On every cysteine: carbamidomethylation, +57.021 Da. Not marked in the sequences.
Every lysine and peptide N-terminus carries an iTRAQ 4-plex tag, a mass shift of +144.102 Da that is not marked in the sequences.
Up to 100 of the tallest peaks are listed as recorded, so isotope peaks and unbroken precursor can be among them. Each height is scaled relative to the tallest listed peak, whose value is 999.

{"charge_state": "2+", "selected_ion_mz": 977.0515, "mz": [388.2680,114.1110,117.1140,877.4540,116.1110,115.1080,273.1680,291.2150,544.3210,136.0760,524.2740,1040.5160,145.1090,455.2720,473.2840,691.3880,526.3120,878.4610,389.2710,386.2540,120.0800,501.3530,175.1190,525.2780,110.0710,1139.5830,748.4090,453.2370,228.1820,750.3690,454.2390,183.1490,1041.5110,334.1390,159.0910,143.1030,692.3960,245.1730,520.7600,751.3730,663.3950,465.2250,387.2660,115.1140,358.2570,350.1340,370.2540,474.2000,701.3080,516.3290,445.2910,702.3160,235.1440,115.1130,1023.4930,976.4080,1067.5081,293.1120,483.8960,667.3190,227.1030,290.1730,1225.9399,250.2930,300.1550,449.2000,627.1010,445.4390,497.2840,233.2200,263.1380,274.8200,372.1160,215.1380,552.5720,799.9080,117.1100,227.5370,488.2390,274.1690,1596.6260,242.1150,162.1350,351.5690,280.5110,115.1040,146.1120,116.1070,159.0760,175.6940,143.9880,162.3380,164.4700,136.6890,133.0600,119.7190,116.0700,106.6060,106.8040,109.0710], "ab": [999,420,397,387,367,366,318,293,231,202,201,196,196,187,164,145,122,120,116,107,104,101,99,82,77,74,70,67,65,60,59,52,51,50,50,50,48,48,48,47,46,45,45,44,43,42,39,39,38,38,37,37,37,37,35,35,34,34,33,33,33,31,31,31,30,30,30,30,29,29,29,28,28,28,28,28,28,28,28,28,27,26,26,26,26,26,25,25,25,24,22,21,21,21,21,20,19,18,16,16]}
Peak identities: y1+ +K = 291.22; y2+ +P = 388.27; y3+ +L = 501.35; b1+ +Q = 273.17; b2+ +L = 386.25; b3+ +S = 473.28; b4+ +A = 544.32; b5+ +F = 691.39; b6+ +G = 748.41; b7+ +E = 877.45; b8+ +Y = 1040.52; b9+ +V = 1139.58; y2-H2O+ = 370.25; b3-H2O+ = 455.27; b4-H2O+ = 526.31; b8-NH3+ = 1023.49; a1+ = 245.17; a2+ = 358.26; a3+ = 445.29; a4+ = 516.33; a5+ = 663.40; internal SA = 159.08; internal YV-CO = 235.14; internal YV = 263.14; internal EY = 293.11; internal VAE = 300.16; internal FGE = 334.14; internal GEY = 350.13; internal GEYV = 449.20; imm. F = 120.08; imm. Y = 136.08; cleaved tag = 145.11; reporter = 114.11; reporter = 115.10; reporter = 115.11; reporter = 115.11; reporter = 115.11; reporter = 116.11; reporter = 116.11; reporter = 117.11; reporter = 117.11; cleaved tag isotope = 146.11; b1+ isotope = 274.17; y2+ isotope = 389.27; b5+ isotope = 692.40; b7+ isotope = 878.46; b8+ isotope = 1041.51
Best match: QLSAFGEYVAEILPK
Match confidence: 99%
Modifications: only the fixed ones | Mass error: +1.1 ppm | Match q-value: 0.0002 | Source protein: NADH dehydrogenase [ubiquinone] iron-sulfur protein 3, mitochondrial (Ndufs3, Q9DCT2) | Protein positions: 56-70 | Organism: Mus musculus

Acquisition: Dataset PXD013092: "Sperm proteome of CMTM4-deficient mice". The sample material stems from Mus musculus. Experimental condition: material: sperm; itraq mix: Cmtm4 knockout and wild type. The enzyme used for digestion was trypsin. Acquired on Q Exactive.